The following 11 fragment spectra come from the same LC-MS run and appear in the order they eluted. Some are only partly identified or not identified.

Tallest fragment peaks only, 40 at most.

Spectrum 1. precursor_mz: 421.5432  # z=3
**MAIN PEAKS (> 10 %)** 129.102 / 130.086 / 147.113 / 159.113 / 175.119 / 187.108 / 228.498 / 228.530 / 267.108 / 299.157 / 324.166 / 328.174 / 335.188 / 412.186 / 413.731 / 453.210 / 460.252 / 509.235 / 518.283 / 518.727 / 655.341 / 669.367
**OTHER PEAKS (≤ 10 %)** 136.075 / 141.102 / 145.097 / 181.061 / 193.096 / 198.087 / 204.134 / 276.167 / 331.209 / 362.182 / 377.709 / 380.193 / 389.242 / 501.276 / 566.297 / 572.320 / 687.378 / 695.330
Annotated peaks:
175.119,y1
518.727,y8(2+)
Candidates:
* IIC[+57.0215]NTKDNER (low)
Apparently also in the isolation window: SVHELEK, charge 2, m/z 421.22; its peaks: y1 147.113, b2 187.108, b3 324.166, y3 389.242, b4 453.210, y4 518.283, b5 566.297, y5 655.341

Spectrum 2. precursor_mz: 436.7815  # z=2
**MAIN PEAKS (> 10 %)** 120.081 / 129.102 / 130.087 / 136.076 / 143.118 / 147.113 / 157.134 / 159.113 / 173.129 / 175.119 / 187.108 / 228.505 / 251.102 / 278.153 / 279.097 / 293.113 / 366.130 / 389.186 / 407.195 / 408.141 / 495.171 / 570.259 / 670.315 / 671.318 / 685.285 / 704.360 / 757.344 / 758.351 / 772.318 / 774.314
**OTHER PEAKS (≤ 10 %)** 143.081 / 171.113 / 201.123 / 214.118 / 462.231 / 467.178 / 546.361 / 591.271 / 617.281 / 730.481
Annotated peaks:
147.113,y1
546.361,y5
730.481,y7
143.081,b2
214.118,b3
129.102,y1-18
130.087,y1-17
Candidates:
* AAALASLKK (fairly high)
* AAAKVALTK (very low)
The evidence is split between these peptides.
Modified residues: none | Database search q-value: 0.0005 | From protein: Serine palmitoyltransferase 1 (SPTLC1, O15269) | Order not shown by the fragments: A5-K8
Apparently also in the isolation window: VSDYEMK, charge 2, m/z 436.20; its peaks: b2 187.108, y2 278.153, y3 407.195, y4 570.259, y5 685.285, y6 772.318

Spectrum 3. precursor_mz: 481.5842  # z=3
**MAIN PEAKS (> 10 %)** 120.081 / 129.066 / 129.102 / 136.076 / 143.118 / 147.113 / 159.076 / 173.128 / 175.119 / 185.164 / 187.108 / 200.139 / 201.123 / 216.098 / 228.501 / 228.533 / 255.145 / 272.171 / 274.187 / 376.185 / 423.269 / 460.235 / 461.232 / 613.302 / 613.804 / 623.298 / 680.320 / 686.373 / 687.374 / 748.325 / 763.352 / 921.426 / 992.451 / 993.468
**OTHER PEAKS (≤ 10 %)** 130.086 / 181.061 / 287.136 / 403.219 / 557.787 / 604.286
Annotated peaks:
175.119,y1
272.171,y2
403.219,y3
255.145,y2-17
Candidates:
* QIVIQNENTMPR (medium)
* TLRAVC[+57.0215]GQPGMPR (very low)
The evidence is split between these peptides.

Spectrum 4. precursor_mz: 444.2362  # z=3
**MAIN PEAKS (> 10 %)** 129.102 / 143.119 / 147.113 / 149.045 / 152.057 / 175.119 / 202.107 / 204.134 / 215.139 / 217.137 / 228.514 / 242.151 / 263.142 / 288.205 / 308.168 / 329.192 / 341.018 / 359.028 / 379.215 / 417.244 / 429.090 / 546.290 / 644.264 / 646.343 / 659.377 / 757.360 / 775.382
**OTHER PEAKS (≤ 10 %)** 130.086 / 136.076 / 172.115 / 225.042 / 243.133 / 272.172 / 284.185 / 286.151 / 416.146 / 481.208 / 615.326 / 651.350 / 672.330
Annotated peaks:
175.119,y1
288.205,y2
417.244,y3
546.290,y4
659.377,y5
286.151,b2
672.330,b5
263.142,b4-18(2+)
Candidates:
* REKEELEEIR (fairly high)
Modified residues: none | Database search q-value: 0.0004 | From protein: RNA-binding protein 25 (RBM25, P49756) | Order not shown by the fragments: R1-E2, K3-E5

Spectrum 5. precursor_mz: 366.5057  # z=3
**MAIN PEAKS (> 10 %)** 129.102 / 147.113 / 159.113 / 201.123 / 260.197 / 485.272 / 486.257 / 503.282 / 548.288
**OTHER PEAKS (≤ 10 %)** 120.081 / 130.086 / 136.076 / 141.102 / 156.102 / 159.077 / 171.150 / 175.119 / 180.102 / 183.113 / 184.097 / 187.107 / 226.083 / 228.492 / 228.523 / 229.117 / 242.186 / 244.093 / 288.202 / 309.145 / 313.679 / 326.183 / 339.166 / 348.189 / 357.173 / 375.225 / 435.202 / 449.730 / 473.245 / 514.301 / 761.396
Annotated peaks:
175.119,y1
288.202,y2
514.301,y4
326.183,y5(2+)
Candidates:
* MDAEHPELR (fairly high)
Modified residues: none | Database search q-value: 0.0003 | From protein: Secernin-1 (SCRN1, Q12765) | Order not shown by the fragments: M1-E4, P6-E7

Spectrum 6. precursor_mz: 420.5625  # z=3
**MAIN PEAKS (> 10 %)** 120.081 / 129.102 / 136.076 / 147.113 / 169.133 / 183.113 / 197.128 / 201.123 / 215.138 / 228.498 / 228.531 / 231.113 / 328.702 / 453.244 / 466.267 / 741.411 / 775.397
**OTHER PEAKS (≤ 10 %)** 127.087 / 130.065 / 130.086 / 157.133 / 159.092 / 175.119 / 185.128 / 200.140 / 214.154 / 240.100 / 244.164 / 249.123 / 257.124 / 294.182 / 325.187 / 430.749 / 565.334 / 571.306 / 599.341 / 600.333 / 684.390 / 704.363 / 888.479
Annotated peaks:
175.119,y1
775.397,y6
888.479,y7
159.092,imm(W)
Candidates:
* KGWLLEEQTR (medium)

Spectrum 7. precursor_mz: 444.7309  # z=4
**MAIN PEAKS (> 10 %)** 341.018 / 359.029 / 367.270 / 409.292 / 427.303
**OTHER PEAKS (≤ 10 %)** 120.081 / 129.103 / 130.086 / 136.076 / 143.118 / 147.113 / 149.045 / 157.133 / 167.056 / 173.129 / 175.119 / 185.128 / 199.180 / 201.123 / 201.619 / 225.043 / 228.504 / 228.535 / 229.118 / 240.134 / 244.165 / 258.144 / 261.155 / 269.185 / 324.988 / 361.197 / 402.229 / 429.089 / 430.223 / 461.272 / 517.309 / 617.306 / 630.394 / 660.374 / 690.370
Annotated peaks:
175.119,y1
617.306,y5
430.223,b3
402.229,a3
120.081,imm(F)
Candidates:
* RC[+57.0215]ILPFDKETGFHR (low)

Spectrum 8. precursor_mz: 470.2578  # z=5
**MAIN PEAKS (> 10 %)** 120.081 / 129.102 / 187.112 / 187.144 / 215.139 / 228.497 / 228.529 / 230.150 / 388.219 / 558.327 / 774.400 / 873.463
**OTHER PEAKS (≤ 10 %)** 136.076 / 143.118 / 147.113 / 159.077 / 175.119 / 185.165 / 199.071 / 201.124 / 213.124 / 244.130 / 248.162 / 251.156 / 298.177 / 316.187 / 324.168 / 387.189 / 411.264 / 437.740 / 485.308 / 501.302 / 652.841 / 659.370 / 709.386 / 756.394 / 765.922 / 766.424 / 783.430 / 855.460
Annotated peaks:
175.119,y1
324.168,y5(2+)
652.841,b11(2+)
709.386,b12(2+)
765.922,b13(2+)
136.076,imm(Y)
766.424,b13(2+) iso1
Candidates:
* RLHEVGRTEPELLVAHAYTR (fairly high)
Modified residues: none | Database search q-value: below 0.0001 | From protein: Heme oxygenase 1 (HMOX1, P09601) | Order not shown by the fragments: R1-E11, V14-A15, H16-T19

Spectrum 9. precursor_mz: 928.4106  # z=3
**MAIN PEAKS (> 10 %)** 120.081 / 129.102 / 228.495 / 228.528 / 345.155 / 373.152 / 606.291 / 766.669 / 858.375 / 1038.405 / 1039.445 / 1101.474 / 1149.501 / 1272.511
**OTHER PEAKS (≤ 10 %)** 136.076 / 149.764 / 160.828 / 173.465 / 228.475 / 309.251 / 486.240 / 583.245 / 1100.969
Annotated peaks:
583.245,y4
1038.405,y9
1272.511,y11
1149.501,y22(2+)
373.152,b4
486.240,b5
1100.969,b23(2+)
129.102,y1-18
120.081,imm(F)
1101.474,b23(2+) iso1
Candidates:
* [-17.0265]-QGGFLPGGGSLHSTMTPHGPDADC[+57.0215]FEK (low)

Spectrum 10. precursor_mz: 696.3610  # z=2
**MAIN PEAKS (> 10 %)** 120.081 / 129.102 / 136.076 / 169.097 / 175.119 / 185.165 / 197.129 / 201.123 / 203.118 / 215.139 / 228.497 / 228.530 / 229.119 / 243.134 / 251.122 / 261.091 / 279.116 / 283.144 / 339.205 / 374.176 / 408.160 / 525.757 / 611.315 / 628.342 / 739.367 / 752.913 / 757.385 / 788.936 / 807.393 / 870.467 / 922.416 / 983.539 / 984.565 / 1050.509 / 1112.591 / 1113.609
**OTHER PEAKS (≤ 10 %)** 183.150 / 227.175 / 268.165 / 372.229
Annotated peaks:
175.119,y1
628.342,y5
757.385,y6
870.467,y7
1112.591,y9
279.116,b2
408.160,b3
611.315,y5-17
739.367,y6-18
251.122,a2
215.139,int(EL-28)
227.175,int(LL)
243.134,int(EL)
261.091,int(ME)
374.176,int(MEL)
120.081,imm(F)
Candidates:
* FMELLEPLNER with an M+1 precursor (fairly high)
Modified residues: none | Order not shown by the fragments: F1-M2, P7-E10

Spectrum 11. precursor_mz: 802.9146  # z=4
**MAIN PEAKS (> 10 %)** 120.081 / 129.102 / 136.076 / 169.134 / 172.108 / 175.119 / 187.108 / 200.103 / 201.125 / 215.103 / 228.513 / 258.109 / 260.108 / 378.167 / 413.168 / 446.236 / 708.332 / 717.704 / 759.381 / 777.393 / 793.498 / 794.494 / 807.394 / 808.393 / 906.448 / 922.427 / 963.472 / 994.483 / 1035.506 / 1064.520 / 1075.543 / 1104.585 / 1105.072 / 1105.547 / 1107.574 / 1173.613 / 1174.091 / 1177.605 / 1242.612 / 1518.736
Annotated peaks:
1075.543,y18(2+)
1173.613,y20(2+)
215.103,b2
378.167,b3
129.102,y1-18
807.394,y6-18
187.108,a2
136.076,imm(Y)
808.393,y6-18 iso1
Candidates:
* VDYIMQLPVPMDAALNKEELLEYEEKK (low)
Apparently also in the isolation window: QAPQTIHLPSGEILDVFDAAER, charge 3, m/z 803.08; its peaks: y1 175.119, b2 200.103, y4 446.236, y6 708.332, y8 922.427, y9 1035.506, y14 1518.736

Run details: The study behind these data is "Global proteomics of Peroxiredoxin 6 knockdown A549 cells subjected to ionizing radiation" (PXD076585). Species of origin: Homo sapiens. Conditions of this sample: strain: A549; material: cells. Proteolysis: trypsin. Mass spectrometer Orbitrap Exploris 480, fragmentation HCD.